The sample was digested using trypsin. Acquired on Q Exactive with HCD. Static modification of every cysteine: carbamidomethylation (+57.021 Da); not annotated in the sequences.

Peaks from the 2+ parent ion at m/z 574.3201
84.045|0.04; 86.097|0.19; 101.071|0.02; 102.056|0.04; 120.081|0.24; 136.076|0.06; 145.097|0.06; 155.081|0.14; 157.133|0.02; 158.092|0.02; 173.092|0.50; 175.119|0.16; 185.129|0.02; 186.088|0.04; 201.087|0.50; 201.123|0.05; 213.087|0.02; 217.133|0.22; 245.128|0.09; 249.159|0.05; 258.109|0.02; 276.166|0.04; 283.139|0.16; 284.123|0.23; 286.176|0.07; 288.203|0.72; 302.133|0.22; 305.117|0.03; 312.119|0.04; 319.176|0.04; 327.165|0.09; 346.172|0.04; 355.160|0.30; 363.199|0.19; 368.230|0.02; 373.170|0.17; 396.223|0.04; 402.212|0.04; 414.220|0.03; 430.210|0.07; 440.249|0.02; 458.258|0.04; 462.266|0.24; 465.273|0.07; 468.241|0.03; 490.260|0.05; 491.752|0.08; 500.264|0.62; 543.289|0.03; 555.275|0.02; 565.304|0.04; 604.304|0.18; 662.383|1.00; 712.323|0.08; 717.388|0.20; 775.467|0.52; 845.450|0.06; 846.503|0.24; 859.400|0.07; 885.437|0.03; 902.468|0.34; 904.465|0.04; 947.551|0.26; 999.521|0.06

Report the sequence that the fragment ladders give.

Given a precursor m/z of 574.3201 and a charge of 2+, the neutral mass equals 1146.626 Da.

y ladder, read from the C-terminal end, beginning with water plus a proton (19.018):
y1 175.119: +156.101 = R
y2 276.166: +101.047 = T
y3 363.199: +87.033 = S
y4 462.266: +99.067 = V
y6 662.383: +200.117 = maybe L/I + S, or T + V; order not shown
y7 775.467: +113.084 = L/I
y8 846.503: +71.036 = A
y9 947.551: +101.048 = T
Gap between the last y ion and the whole peptide (MH+): 200.08 = maybe A + E; order not shown

b series, read from the N-terminus, starting from a proton (1.007):
b2 201.087: +200.080 = maybe A + E; order not shown
b3 302.133: +101.046 = T
b4 373.170: +71.037 = A

The steps fix [200.080]TAL[200.117]VSTR, where a mass stands for residues that they leave open. L = Leu or Ile.

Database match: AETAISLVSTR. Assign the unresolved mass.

- AE: calculated 200.080, observed 200.080
- SL: calculated 200.116, observed 200.117
The peptide's calculated mass is 1146.624 Da.

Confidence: 99%
Labelled peaks: y1+ (175.119), y2+ (276.166), y3+ (363.199), y4+ (462.266), y6+ (662.383), y7+ (775.467), y8+ (846.503), y9+ (947.551), b2+ (201.087), b3+ (302.133), b4+ (373.170), y1-NH3+ (158.092), y3-NH3+ (346.172), y9-H2O++ (465.273), b3-H2O+ (284.123), b4-H2O+ (355.160), b5-H2O+ (468.241), b6-H2O+ (555.275), a2+ (173.092), int AI-CO (157.133), int AI (185.129), int IS (201.123), int TAI (286.176), Imm-E-H2O (84.045), Imm-L/I (86.097), Imm-E (102.056)
Another precursor seems to contribute: FPGQLNSDLR (2+), giving b2+ (245.128), y2+ (288.203), b4+ (430.210), y4+ (490.260), b5+ (543.289), y5+ (604.304), y6+ (717.388), y7+ (845.450), y8+ (902.468), y9+ (999.521)